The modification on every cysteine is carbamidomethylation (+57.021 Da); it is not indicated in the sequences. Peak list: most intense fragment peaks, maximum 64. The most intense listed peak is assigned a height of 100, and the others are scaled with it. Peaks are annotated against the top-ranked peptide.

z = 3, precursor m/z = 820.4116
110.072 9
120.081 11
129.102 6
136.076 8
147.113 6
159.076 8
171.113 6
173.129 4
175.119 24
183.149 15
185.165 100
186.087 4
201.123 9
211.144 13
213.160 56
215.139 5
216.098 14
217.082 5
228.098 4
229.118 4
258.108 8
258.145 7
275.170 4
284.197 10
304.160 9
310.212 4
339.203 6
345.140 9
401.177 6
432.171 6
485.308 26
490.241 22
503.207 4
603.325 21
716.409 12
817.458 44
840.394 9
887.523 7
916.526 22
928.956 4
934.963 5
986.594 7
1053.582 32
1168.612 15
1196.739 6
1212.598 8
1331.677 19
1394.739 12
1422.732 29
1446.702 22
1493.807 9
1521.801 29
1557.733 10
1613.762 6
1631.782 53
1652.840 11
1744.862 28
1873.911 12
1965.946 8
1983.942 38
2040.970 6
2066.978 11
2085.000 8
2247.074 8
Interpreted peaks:
185.165	a(2)
213.160	b(2)
1631.782	y(13)
817.458	y(6)
1983.942	y(16)-H2O
1053.582	y(8)
1744.862	y(14)
175.119	y(1)
1446.702	y(11)
490.241	y(3)
916.526	y(7)
603.325	y(4)
1331.677	y(10)
1168.612	y(9)
216.098	internal SQ
1873.911	y(15)
716.409	y(5)
284.197	b(3)
1557.733	y(12)-NH3
345.140	internal SQE
110.072	imm. H
304.160	y(2)
201.123	internal VT
2247.074	y(19)
159.076	internal AS
136.076	imm. Y
258.108	internal QE
258.145	internal VAS
432.171	internal SSQE
171.113	internal VA
1613.762	y(13)-H2O
215.139	internal TL
928.956	b(17)++
173.129	internal VT-CO
186.087	internal GQ
ID: LVASSQELGQDYDHVTLLWER (99%)
Mods: none
Chemical formula: C109H167N29O36
Calculated mass: 2458.2129 Da
Intensity explained: 70%
Cleavage: one end was not made by the enzyme

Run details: Species listed for the study: Spodoptera frugiperda and Trichoplusia ni. Proteins were subjected to digestion with trypsin. The peak lists were processed by MaxQuant, which moves fragments of known charge to their 1+ m/z.